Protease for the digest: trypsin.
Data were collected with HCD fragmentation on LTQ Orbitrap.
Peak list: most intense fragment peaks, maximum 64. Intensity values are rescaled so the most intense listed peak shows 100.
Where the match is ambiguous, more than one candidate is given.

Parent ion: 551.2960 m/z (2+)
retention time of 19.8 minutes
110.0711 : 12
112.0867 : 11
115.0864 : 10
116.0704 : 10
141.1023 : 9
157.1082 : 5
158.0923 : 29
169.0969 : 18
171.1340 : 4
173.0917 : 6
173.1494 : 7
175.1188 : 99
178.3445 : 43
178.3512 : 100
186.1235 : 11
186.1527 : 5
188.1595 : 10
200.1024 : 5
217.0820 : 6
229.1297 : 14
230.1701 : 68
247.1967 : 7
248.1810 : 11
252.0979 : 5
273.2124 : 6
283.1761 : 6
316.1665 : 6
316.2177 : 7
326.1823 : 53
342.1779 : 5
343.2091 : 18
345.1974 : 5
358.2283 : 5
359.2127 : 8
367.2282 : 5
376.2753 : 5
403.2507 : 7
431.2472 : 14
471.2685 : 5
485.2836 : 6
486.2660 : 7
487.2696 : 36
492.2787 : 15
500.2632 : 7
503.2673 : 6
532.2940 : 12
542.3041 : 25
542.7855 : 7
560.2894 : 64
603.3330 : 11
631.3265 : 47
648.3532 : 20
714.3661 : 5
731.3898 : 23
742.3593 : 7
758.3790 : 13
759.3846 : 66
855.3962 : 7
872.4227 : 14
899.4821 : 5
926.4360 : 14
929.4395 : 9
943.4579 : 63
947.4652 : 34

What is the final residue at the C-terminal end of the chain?
Arginine [R].

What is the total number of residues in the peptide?
Number of residues: 8.

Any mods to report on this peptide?
Yes, this peptide has a TMT 6/10/11-plex tag on the N-terminus.

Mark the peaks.
y1 +R at 175.12, y3 +PA at 343.21, y4 +Q at 471.27, y5 +A at 542.30, y7 +SE at 758.38, b2 +[+229.1629]-NS at 431.25, b3 +E at 560.29, b4 +A at 631.33, b5 +Q at 759.38, y1-H2O at 157.11, y1-NH3 at 158.09, y2-NH3 at 229.13, y3-NH3 at 326.18, b5-NH3 at 742.36, a1 at 316.22, a2 at 403.25, a3 at 532.29, a4 at 603.33, a5 at 731.39, prec-NH3^2 at 542.79, int(PA-CO) at 141.10, int(PA) at 169.10, int(AQ) at 200.10, int(SE) at 217.08, R-NH3 immonium at 112.09, intact tag at 230.17

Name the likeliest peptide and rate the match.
{"[+229.1629]-NSEAQPAR": "confident"}

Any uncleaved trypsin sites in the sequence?
Zero.

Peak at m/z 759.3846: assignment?
m/z 759.3846 is assigned as b5, that is, the first 5 residues (NSEAQ), charge 1+.

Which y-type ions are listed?
y1, y3, y4, y5 and y7.